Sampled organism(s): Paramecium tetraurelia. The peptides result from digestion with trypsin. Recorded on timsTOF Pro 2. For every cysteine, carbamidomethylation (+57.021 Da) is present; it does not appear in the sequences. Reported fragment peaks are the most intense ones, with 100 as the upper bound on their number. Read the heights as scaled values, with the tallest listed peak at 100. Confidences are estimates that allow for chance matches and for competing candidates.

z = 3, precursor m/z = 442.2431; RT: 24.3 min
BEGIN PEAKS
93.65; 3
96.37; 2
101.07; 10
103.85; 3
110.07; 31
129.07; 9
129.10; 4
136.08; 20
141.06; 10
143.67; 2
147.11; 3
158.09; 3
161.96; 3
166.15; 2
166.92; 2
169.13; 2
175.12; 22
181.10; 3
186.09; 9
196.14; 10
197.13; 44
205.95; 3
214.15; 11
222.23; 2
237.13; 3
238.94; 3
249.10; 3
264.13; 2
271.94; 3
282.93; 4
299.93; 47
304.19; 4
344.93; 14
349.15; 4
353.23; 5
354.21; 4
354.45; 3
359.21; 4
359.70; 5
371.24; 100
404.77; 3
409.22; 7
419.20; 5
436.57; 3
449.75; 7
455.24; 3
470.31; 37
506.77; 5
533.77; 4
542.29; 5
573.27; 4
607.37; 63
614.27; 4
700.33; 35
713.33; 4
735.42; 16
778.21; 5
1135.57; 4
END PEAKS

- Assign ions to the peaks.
  y1 +R	175.12
y3 +PV	371.24
y4 +V	470.31
y5 +H	607.37
y5²⁺	304.19
y6 +Q	735.42
y7²⁺ +Y	449.75
y8²⁺ +N	506.77
y9²⁺ +A	542.29
y1-NH3	158.09
y3-H2O	353.23
y3-NH3	354.21
y6-NH3²⁺	359.70
y9-NH3²⁺	533.77
b4-H2O	409.22
b5-NH3	573.27
b6-H2O	700.33
b7-H2O²⁺	419.20
a1	101.07
a2	214.15
int(VP-CO)	169.13
int(AN)	186.09
int(VP)	197.13
int(HV)	237.13
int(ANY)	349.15
H immonium	110.07
Y immonium	136.08

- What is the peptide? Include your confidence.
  QLANYQHVPVR - 99%

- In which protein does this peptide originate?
  PiggyBac transposable element-derived protein domain-containing protein (GSPATT00016627001, A0DFJ7), residues 68 to 78.

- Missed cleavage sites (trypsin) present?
  No missed sites.

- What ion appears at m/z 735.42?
  m/z 735.42 corresponds to y6, i.e. the last 6 residues (QHVPVR), charge 1+.

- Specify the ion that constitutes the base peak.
  The ion y3 accounts for m/z 371.24: the last 3 residues (PVR), charge 1+.